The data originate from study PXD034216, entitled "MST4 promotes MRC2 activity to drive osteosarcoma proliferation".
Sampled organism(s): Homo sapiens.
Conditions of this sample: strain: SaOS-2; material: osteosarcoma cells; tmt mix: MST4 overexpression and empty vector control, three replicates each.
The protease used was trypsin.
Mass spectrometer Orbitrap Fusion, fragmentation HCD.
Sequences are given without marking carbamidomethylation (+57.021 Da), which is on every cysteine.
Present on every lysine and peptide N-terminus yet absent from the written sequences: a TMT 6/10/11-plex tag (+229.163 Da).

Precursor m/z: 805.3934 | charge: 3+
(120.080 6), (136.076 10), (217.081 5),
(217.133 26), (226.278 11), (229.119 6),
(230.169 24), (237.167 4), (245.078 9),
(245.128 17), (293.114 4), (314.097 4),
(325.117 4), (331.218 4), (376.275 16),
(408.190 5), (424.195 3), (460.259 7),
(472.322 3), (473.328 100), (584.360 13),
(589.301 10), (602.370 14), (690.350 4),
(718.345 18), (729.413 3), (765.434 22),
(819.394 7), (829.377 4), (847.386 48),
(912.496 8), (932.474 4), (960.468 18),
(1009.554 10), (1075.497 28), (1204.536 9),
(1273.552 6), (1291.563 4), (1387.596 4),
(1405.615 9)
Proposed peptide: TEEEELDESNPFYEPK
How sure: firm
Formula: C101[13C]8H162N20[15N]2O39; Monoisotopic mass: 2413.1579 Da; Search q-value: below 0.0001; Protein match: EH domain-binding protein 1 (EHBP1, Q8NDI1); Position in protein: 361-376; Stretches of unproven order: none
Identified fragments: imm F 120.080, imm Y 136.076, internal ES 217.081, internal PF-CO 217.133, internal LD 229.119, cleaved tag 230.169, y2++ 237.167, internal DE 245.078, internal PF 245.128, internal YE 293.114, b1+ 331.218, y1+ 376.275, internal PFY 408.190, b2+ 460.259, y2+ 473.328, y3-H2O+ 584.360, b3+ 589.301, y3+ 602.370, a4+ 690.350, b4+ 718.345, y4+ 765.434, a5+ 819.394, b5-H2O+ 829.377, b5+ 847.386, y5+ 912.496, a6+ 932.474, b6+ 960.468, y6+ 1009.554, b7+ 1075.497, b8+ 1204.536, b9-H2O+ 1273.552, b9+ 1291.563, b10-H2O+ 1387.596, b10+ 1405.615